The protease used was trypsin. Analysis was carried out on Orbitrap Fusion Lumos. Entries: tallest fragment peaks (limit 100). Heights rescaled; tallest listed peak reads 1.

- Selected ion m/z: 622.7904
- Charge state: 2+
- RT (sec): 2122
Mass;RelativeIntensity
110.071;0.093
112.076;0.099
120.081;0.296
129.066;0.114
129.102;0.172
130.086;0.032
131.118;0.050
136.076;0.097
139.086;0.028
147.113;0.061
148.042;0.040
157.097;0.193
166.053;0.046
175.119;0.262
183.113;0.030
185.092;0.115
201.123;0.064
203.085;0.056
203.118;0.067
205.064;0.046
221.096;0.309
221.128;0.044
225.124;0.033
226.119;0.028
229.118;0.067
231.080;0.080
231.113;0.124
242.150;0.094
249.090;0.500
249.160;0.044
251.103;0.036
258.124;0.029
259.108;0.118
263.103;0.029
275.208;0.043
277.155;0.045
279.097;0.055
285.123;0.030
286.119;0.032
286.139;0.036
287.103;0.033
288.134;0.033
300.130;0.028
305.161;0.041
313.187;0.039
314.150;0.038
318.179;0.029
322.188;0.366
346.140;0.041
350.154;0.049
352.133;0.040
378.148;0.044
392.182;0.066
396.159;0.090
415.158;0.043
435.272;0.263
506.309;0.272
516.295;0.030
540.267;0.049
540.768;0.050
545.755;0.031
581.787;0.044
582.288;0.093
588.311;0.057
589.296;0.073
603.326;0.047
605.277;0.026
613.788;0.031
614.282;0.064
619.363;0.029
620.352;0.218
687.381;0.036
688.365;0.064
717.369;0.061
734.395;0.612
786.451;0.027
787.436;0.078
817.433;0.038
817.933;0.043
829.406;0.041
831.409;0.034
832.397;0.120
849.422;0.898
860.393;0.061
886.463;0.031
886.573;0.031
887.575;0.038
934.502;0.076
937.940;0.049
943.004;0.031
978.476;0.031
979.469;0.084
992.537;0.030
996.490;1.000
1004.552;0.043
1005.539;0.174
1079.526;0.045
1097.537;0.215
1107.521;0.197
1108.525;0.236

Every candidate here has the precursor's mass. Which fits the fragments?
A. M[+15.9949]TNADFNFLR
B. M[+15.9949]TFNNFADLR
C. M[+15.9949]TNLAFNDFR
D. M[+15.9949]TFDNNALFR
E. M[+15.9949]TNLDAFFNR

Pick D, M[+15.9949]TFDNNALFR. Matches (b and y ions) = 5 for A, 6 for B, 5 for C, 11 for D and 4 for E.

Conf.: confident
Peak labels: imm F = 120.08, y1 = 175.12, b2-CH4SO = 185.09, a2 = 221.10, b2-H2O = 231.08, b2 = 249.09, internal FD = 263.10, internal NNA = 300.13, y2-NH3 = 305.16, y2 = 322.19, b3-H2O = 378.15, b3 = 396.16, internal DNNA = 415.16, y3 = 435.27, y4 = 506.31, y9-H2O++ = 540.27, y9-H2O++ isotope = 540.77, y5-NH3 = 603.33, precursor-H2O++ = 613.79, precursor-NH3++ = 614.28, y5 = 620.35, y6-NH3 = 717.37, y6 = 734.40, y7-H2O = 831.41, y7-NH3 = 832.40, y7 = 849.42, y8-H2O = 978.48, y8-NH3 = 979.47, y8 = 996.49, y9-H2O = 1079.53, y9 = 1097.54